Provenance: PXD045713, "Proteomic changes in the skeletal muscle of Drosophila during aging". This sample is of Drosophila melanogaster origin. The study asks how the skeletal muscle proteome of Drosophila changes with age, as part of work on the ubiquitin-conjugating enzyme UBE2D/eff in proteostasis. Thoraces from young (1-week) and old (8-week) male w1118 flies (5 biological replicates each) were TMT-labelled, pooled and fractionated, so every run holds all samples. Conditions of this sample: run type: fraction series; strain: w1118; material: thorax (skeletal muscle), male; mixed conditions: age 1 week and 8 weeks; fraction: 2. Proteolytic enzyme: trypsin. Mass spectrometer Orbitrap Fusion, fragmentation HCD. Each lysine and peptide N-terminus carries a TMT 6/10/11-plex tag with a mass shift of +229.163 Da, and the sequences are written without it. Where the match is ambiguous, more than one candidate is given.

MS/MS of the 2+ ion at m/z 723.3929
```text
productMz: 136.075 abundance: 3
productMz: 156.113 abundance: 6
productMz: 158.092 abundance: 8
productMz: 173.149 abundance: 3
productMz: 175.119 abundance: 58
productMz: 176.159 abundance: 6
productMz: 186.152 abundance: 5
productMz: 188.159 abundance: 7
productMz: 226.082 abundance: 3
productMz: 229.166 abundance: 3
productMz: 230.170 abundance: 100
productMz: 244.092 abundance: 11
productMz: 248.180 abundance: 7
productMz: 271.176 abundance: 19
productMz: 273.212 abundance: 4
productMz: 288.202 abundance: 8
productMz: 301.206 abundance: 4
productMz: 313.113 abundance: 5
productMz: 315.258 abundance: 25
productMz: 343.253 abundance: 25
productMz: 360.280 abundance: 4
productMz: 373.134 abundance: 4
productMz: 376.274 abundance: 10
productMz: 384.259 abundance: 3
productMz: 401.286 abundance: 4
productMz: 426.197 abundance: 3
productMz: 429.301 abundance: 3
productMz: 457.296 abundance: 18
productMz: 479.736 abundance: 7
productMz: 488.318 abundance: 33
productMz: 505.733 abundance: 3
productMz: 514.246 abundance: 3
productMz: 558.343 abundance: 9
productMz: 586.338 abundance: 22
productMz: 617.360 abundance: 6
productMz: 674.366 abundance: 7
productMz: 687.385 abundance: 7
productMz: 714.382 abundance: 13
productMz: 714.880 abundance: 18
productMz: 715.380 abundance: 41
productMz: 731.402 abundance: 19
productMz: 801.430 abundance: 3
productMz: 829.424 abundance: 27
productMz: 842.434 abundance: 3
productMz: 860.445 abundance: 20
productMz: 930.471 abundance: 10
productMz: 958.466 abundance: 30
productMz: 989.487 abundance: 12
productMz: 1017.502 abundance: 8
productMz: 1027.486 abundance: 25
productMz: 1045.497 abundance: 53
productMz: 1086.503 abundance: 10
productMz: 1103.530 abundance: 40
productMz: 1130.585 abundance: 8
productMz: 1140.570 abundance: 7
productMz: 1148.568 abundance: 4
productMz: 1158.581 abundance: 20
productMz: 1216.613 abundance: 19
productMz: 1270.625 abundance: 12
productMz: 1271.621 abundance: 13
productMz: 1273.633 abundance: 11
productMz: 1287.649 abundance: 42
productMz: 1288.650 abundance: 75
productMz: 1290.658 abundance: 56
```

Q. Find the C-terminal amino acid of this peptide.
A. Arginine, written R.

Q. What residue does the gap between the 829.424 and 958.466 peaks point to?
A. Observed difference: 129.042. Matching residue: glutamate (E). Residue mass: 129.043.

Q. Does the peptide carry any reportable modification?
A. No modifications to list.

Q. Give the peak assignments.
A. 158.092: y1-17 | 175.119: y1 | 226.082: int. NE-18 | 230.170: whole tag | 244.092: int. NE | 271.176: y2-17 | 288.202: y2 | 315.258: a1 | 343.253: b1 | 373.134: int. NEE | 384.259: y3-17 | 401.286: y3 | 429.301: a2 | 457.296: b2 | 488.318: y4 | 558.343: a3 | 586.338: b3 | 617.360: y5 | 687.385: a4 | 714.382: precursor-18^2+ | 714.880: precursor-17^2+ | 715.380: b4 | 731.402: y6 | 801.430: a5 | 829.424: b5 | 842.434: y7-18 | 860.445: y7 | 930.471: a6 | 958.466: b6 | 989.487: y8 | 1017.502: a7 | 1027.486: b7-18 | 1045.497: b7 | 1086.503: y9-17 | 1103.530: y9 | 1130.585: a8 | 1140.570: b8-18 | 1158.581: b8

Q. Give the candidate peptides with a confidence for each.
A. LNEENESIIR (prob. 99%)